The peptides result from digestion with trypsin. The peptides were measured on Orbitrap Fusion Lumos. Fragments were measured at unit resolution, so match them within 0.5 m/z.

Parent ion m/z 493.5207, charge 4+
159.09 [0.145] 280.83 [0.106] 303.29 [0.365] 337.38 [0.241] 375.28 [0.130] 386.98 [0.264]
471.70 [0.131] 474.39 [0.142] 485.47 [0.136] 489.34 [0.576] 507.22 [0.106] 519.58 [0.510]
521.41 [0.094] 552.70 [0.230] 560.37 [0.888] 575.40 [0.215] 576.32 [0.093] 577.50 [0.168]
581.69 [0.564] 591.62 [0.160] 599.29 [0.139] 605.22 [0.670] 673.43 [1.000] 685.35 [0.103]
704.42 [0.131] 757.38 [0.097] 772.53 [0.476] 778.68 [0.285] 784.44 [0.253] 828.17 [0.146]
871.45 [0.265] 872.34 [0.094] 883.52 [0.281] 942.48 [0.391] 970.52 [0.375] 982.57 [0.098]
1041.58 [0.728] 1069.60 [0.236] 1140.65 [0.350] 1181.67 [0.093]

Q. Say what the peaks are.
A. 303.29 (y2+); 489.34 (y4+); 560.37 (y5+); 280.83 (y5++); 673.43 (y6+); 337.38 (y6++); 772.53 (y7+); 386.98 (y7++); 778.68 (y15++); 519.58 (y15+++); 828.17 (y16++); 552.70 (y16+++); 581.69 (y17+++); 605.22 (y18+++); 159.09 (b2+); 1181.67 (b13-H2O+); 871.45 (y17++ or y8+)

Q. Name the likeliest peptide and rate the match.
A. GTASVGVRAEDGVVLAADKR
Estimated probability: 0.99

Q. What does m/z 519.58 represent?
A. The ion at m/z 519.58 is y15+++, corresponding to the last 15 residues (GVRAEDGVVLAADKR), charge 3+.

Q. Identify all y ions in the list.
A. y2, y4, y5, y6, y7, y15, y16, y17 and y18.